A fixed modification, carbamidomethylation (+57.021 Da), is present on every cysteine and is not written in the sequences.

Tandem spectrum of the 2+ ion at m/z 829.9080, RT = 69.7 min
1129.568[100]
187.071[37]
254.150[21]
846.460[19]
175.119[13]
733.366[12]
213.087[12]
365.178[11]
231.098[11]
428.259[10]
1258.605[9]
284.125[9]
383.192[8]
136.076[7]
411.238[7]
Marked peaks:
ion	m/z
y1	175.12
b2	187.07
int(TE-H2O)	213.09
int(TE)	231.10
int(PGV)	254.15
int(PAD)	284.13
b4-H2O	383.19
y4-NH3	411.24
y4	428.26
y7	733.37
y8	846.46
y11	1129.57
y12	1258.61
Candidates:
1. EGITEPADISSMPGVR | fairly confident, 90%
Chemical formula: C69H115N19O26S | Precursor mass error: +2.0 ppm | Neutral mass: 1657.801 Da | Residues whose order the peaks leave open: E1-G2, I3-T4, P6-D8, S10-M12, P13-V15

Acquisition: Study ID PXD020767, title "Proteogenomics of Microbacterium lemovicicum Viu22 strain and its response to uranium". Sample origin: Microbacterium sp. LEw-1055. Sample conditions: strain: Viu22. Cleaved with trypsin. Acquisition instrument: Q Exactive HF.